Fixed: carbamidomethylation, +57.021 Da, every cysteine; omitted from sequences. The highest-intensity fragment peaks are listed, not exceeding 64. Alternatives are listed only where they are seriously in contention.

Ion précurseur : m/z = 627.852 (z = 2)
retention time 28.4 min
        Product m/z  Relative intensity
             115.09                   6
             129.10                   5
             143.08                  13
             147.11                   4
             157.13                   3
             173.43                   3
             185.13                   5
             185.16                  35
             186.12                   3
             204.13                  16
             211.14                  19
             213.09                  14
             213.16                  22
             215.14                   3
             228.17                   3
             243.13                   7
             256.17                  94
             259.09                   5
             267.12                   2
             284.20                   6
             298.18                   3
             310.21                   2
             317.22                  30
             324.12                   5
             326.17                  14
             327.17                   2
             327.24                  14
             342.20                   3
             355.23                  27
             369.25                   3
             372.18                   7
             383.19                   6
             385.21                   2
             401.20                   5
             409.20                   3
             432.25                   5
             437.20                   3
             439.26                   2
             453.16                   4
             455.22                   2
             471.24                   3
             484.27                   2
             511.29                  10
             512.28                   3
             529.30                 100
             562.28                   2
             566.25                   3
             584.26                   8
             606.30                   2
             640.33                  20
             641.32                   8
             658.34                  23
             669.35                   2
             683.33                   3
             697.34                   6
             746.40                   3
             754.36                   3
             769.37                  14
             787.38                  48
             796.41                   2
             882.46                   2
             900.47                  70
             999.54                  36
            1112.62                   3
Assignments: 147.11 -> y1; 204.13 -> y2; 317.22 -> y3; 432.25 -> y4; 529.30 -> y5; 658.34 -> y6; 787.38 -> y7; 900.47 -> y8; 999.54 -> y9; 1112.62 -> y10; 143.08 -> b2; 256.17 -> b3; 355.23 -> b4; 129.10 -> y1-H2O; 186.12 -> y2-H2O; 511.29 -> y5-H2O; 640.33 -> y6-H2O; 769.37 -> y7-H2O; 882.46 -> y8-H2O; 115.09 -> a2; 228.17 -> a3; 327.24 -> a4; 157.13 -> int(AI-CO); 185.13 -> int(AI); 185.16 -> int(IV-CO); 213.09 -> int(PD); 213.16 -> int(IV); 215.14 -> int(IE-CO); 243.13 -> int(IE); 259.09 -> int(EE); 284.20 -> int(AIV); 326.17 -> int(PDL); 342.20 -> int(VIE); 372.18 -> int(IEE); 383.19 -> int(PDLG); 471.24 -> int(VIEE)
Putative IDs:
- AAIVIEEPDLGK: near certain
Molecular formula: C56H95N13O19
Intensity explained: 86%
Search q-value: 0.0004
Protein's organism: Fusobacterium nucleatum
Stretches of unproven order: none

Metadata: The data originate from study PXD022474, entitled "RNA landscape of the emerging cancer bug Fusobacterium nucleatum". The material is from Fusobacterium nucleatum subsp. nucleatum ATCC 23726. Experimental condition: strain: ATCC 23726. Digestion was done with trypsin. Mass spectrometer Orbitrap Fusion, fragmentation HCD.